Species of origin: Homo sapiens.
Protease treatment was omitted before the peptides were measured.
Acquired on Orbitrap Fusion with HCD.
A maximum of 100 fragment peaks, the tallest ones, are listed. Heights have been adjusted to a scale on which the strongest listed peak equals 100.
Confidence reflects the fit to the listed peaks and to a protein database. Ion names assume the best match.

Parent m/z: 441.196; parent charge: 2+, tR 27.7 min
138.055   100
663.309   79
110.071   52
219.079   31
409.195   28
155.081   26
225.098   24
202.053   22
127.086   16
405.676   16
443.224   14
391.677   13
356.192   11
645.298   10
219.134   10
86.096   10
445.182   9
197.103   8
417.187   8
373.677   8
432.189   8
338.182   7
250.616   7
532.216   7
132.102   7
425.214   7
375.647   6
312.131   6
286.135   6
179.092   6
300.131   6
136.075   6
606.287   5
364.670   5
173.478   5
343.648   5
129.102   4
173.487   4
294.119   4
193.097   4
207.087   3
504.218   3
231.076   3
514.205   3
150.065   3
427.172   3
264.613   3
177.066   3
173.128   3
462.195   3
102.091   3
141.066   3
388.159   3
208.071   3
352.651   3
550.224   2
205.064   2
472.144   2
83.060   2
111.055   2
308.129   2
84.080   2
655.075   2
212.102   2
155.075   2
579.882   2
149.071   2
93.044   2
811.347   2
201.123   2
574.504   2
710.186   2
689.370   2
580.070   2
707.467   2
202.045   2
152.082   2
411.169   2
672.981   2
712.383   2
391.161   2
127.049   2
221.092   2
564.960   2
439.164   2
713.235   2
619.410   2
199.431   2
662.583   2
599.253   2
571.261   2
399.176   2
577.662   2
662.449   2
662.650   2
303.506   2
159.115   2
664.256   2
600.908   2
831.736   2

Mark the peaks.
y1 +L (132.102) | y2 +S (219.134) | y3 +H (356.192) | y4 +S (443.224) | y5 +Y (606.287) | y6 +G (663.309) | y7^2 +M(+15.99) (405.676) | b2 +AM(+15.99) (219.079) | b4 +GY (439.164) | b7^2 +SHS (375.647) | y2-18 (201.123) | y3-18 (338.182) | y4-18 (425.214) | y6-18 (645.298) | y7-64^2 (373.677) | b2-64 (155.081) | b3-64 (212.102) | b5-64 (462.195) | b6-64 (599.253) | a4 (411.169) | prec-64^2 (409.195) | prec-18^2 (432.189) | int. SHS-18 (294.119) | int. SHS (312.131) | int. YSH (388.159) | int. GYSH (445.182) | L/I immonium (86.096) | H immonium (110.071) | Y immonium (136.075)

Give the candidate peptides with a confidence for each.
AM(+15.99)GYSHSL - near certain, 99%

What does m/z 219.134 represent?
m/z: 219.134 | Ion: y2 | Description: the last 2 residues (SL), charge 1+

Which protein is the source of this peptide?
Protein RCC2 (RCC2, Q9P258), residues 490 to 497.

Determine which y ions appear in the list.
y1, y2, y3, y4, y5, y6 and y7.

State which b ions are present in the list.
b2, b4 and b7.